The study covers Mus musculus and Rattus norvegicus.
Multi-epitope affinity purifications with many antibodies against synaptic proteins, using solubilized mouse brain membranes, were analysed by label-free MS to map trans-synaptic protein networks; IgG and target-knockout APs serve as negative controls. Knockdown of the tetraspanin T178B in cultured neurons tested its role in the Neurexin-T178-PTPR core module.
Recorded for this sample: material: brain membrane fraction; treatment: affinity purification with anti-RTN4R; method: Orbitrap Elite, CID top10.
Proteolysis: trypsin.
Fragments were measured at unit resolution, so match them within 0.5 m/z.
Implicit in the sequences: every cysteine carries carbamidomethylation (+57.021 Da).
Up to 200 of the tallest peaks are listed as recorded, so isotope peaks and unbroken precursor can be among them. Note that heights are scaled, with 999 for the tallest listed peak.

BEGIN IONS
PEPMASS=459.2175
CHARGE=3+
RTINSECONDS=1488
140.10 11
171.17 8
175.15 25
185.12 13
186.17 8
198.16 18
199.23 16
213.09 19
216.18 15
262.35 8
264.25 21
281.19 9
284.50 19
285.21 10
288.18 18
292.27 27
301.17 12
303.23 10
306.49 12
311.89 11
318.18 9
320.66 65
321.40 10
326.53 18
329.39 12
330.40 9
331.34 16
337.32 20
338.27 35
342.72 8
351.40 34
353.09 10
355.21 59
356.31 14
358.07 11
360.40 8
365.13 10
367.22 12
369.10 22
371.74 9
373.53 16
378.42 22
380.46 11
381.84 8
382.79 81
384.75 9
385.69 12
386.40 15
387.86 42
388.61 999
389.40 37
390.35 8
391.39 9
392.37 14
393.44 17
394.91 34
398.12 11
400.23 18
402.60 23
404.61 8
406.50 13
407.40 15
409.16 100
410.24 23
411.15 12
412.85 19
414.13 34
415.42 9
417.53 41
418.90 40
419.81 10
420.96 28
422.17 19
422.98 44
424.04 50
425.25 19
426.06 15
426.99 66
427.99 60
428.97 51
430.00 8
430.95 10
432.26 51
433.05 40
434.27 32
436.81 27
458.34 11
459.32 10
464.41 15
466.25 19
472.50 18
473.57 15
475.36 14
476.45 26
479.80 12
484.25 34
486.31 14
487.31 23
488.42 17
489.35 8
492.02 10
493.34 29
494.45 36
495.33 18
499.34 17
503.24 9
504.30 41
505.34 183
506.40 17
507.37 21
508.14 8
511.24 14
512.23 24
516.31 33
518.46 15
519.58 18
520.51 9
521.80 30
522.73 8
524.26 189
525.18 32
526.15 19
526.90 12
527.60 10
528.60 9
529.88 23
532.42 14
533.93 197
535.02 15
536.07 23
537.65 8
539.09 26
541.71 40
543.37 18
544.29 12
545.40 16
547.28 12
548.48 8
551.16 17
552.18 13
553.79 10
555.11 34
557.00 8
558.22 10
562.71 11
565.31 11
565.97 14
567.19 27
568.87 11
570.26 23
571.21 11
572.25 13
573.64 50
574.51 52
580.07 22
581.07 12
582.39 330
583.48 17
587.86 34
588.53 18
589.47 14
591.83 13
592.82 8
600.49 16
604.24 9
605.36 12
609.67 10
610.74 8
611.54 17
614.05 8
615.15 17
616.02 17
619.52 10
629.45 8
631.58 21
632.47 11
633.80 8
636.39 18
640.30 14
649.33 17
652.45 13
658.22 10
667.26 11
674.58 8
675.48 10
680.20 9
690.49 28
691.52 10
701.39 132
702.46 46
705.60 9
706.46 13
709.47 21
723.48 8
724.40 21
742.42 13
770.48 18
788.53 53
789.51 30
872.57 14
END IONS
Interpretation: [-17.0265]-QTPGHYGKDAYR [very high, 99%]
Modifications: cyclisation to pyroglutamate on the N-terminus; Precursor error: -0.7 ppm; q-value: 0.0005; Measured neutral mass: 1374.631 Da; Residues the ladder does not order: Q1-T2
Matched peaks: y1 = 175.15, y2 = 338.27, y10-H2O(3+) = 382.79, y10(3+) = 388.61, y3 = 409.16, y3 iso1 = 410.24, b5 = 504.30, y8(2+) = 505.34, y4 = 524.26, y4 iso1 = 525.18, y9(2+) = 533.93, y10(2+) = 582.39, y6 = 709.47, b7 = 724.40